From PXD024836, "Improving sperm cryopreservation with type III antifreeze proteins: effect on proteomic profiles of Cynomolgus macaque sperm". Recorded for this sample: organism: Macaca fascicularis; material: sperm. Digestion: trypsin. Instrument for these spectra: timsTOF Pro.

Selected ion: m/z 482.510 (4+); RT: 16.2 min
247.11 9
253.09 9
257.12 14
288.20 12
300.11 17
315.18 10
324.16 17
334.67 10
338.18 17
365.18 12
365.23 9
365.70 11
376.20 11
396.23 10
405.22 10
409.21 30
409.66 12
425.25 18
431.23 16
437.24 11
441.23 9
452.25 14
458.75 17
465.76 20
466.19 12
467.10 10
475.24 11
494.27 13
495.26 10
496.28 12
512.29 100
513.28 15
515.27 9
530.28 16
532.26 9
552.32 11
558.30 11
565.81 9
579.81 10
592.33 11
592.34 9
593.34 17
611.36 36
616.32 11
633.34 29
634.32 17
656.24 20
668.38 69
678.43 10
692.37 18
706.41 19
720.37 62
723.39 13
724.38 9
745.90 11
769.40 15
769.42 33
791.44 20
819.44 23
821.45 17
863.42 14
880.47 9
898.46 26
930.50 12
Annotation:
mz,ion
288.20,y2 +LR
425.25,y3 +H
512.29,y4 +S
611.36,y5 +V
668.38,y6 +G
769.42,y7 +T
898.46,y8 +E
745.90,y13++
324.16,b3 +VSH
437.24,b4 +L
593.34,b5 +R
819.44,b7 +PE
458.75,b8++ +P
579.81,b10++ +LE
494.27,y4-H2O
495.26,y4-NH3
376.20,y7-H2O++
880.47,y8-H2O
441.23,y8-NH3++
791.44,a7
338.18,internal SHL
496.28,internal LRPE
Sequence: VSHLRPEPLETGVSHLR
Assignment confidence: 0.90
Close rivals: nothing close
Modifications: none
Elemental formula: C84H139N27O25
Monoisotopic mass: 1926.0435 Da
Intensity explained: 45%
Bonds covered: 12 of 16
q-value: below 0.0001
Order not fixed by the main ion series: V1-H3, P6-E7, L16-R17